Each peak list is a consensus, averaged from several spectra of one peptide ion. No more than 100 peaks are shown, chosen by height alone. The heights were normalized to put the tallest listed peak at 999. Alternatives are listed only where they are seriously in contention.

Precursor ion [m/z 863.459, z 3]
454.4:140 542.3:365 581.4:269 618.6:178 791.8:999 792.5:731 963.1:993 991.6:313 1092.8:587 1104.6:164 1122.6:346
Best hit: [iTRAQ4plex]-IITHPNFN[Deamidated]GNTLDNDIM[Oxidation]LIK[iTRAQ4plex]
Estimated probability: 0.35
Other candidates: [iTRAQ4plex]-IITHPNFNGNTLDN[Deamidated]DIM[Oxidation]LIK[iTRAQ4plex], 0.15; [iTRAQ4plex]-IITHPN[Deamidated]FNGNTLDNDIM[Oxidation]LIK[iTRAQ4plex], 0.05; [iTRAQ4plex]-IITHPNFNGN[Deamidated]TLDNDIM[Oxidation]LIK[iTRAQ4plex], 0.05
The fragments leave the site open.
Peak labels for the first candidate: 454.4 b3-H2O | 581.4 a4 | 618.6 b10-H2O²⁺ | 791.8 b13²⁺ | 963.1 b16²⁺ | 1092.8 b18²⁺ | 1104.6 y8-NH3 | 1122.6 b9-NH3

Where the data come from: Sample from Arabidopsis thaliana. Which fragmentation method? CID. Fragment masses are of low resolution, good to about 0.5 m/z.